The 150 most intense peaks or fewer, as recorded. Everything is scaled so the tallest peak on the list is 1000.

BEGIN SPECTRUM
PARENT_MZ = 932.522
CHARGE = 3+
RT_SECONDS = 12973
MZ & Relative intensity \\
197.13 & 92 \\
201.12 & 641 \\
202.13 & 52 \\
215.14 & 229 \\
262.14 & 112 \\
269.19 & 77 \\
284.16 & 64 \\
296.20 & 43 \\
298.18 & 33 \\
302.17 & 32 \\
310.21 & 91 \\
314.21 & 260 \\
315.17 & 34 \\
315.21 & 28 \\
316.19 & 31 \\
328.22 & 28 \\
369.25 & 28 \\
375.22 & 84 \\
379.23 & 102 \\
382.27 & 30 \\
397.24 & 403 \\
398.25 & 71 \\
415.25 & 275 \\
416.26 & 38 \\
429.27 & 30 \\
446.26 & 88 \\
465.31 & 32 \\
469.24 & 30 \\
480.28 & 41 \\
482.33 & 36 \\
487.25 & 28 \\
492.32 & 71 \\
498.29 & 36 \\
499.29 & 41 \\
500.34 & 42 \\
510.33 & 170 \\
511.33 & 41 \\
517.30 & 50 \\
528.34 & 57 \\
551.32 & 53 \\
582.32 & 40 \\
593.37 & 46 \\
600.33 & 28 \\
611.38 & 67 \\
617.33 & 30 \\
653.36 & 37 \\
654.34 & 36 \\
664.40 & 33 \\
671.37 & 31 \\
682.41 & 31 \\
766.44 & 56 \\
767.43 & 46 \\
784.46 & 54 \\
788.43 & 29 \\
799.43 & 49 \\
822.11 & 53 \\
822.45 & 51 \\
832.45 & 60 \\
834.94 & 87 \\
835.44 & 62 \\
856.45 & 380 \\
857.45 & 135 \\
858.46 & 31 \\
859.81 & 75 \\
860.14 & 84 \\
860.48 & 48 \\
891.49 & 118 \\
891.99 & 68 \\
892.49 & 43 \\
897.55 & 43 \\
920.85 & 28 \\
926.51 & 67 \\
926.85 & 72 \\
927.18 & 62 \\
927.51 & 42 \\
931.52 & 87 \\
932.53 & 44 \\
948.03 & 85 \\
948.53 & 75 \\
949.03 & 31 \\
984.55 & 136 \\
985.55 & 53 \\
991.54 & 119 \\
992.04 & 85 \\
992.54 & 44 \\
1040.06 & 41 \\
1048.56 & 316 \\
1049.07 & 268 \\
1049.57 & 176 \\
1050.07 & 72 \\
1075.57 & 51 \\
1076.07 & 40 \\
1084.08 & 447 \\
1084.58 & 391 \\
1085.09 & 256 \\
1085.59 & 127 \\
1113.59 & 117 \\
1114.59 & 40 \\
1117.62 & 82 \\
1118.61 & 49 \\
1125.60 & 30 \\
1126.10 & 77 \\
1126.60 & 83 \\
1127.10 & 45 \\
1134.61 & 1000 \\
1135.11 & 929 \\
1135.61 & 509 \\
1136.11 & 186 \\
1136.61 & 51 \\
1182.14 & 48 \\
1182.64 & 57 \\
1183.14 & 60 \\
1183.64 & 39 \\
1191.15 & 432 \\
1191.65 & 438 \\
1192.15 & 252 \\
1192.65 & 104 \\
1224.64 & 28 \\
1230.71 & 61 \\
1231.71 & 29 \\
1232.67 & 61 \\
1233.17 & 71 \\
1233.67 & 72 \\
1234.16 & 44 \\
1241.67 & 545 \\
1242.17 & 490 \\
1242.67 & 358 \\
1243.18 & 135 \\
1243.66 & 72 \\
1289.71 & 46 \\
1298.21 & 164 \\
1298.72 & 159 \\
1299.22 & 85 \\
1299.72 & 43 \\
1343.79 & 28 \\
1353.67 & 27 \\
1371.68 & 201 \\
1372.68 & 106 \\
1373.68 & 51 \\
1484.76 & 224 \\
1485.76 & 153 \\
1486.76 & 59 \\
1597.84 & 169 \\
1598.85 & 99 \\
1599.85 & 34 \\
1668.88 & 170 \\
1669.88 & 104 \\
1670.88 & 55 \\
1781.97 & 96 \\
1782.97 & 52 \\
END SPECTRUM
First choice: SLLTLTANSLLALLEEEKPNQAAIDK 0.99
Modified residues: none
Cleavages seen: 20 of 25
Residues the ladder does not order: S1-L2, P19-Q21, D25-K26
Annotation: 197.13 int LT-18, 201.12 b2, 202.13 b2+i, 215.14 int LT, 262.14 y2, 296.20 b3-18, 298.18 int TLT-18, 310.21 int LLT-18, 314.21 b3, 315.17 int NSL, 315.21 b3+i, 316.19 int TLT, 328.22 int LLT, 375.22 y3, 397.24 b4-18, 398.25 b4-18+i, 415.25 b4, 416.26 b4+i, 429.27 int LTLT, 446.26 y4, 469.24 int EKPN, 499.29 y5-18, 500.34 a5, 510.33 b5-18, 511.33 b5-18+i, 517.30 y5, 528.34 b5, 611.38 b6-18, 682.41 b7-18, 799.43 y14(2+), 834.94 y15(2+), 835.44 y15(2+)+i, 856.45 y8, 857.45 y8+i, 858.46 y8+2i, 891.49 y16(2+), 891.99 y16(2+)+i, 892.49 y16(2+)+2i, 926.51 parent-18(3+), 926.85 parent-18(3+)+i, 927.18 parent-18(3+)+2i, 927.51 parent-18(3+)+3i, 948.03 y17(2+), 948.53 y17(2+)+i, 949.03 y17(2+)+2i, 984.55 y9, 985.55 y9+i, 991.54 y18(2+), 992.04 y18(2+)+i, 992.54 y18(2+)+2i, 1040.06 y19-17(2+), 1048.56 y19(2+), 1049.07 y19(2+)+i, 1049.57 y19(2+)+2i, 1050.07 y19(2+)+3i, 1075.57 y20-17(2+), 1076.07 y20-17(2+)+i, 1084.08 y20(2+), 1084.58 y20(2+)+i, 1085.09 y20(2+)+2i, 1085.59 y20(2+)+3i, 1113.59 y10, 1114.59 y10+i, 1125.60 y21-18(2+), 1126.10 y21-17(2+), 1126.60 y21-17(2+)+i, 1127.10 y21-17(2+)+2i, 1134.61 y21(2+), 1135.11 y21(2+)+i, 1135.61 y21(2+)+2i, 1136.11 y21(2+)+3i, 1182.14 y22-18(2+), 1182.64 y22-18(2+)+i, 1183.14 y22-18(2+)+2i, 1183.64 y22-18(2+)+3i, 1191.15 y22(2+), 1191.65 y22(2+)+i, 1192.15 y22(2+)+2i, 1192.65 y22(2+)+3i, 1232.67 y23-18(2+), 1233.17 y23-18(2+)+i, 1233.67 y23-18(2+)+2i, 1234.16 y23-18(2+)+3i, 1241.67 y23(2+), 1242.17 y23(2+)+i, 1242.67 y23(2+)+2i, 1243.18 y23(2+)+3i, 1289.71 y24-17(2+), 1298.21 y24(2+), 1298.72 y24(2+)+i, 1299.22 y24(2+)+2i, 1299.72 y24(2+)+3i, 1353.67 y12-18, 1371.68 y12, 1372.68 y12+i, 1373.68 y12+2i, 1484.76 y13, 1485.76 y13+i, 1486.76 y13+2i, 1597.84 y14, 1598.85 y14+i, 1599.85 y14+2i, 1668.88 y15, 1669.88 y15+i, 1670.88 y15+2i, 1781.97 y16, 1782.97 y16+i

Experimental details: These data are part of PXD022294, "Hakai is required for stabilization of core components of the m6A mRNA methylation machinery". The sample was obtained from Drosophila melanogaster. Sample details: strain: S2R+; material: cells; genotype: control knockdown (lacZ dsRNA). Proteins were digested with trypsin. MS/MS on Q Exactive Plus, fragmentation by HCD.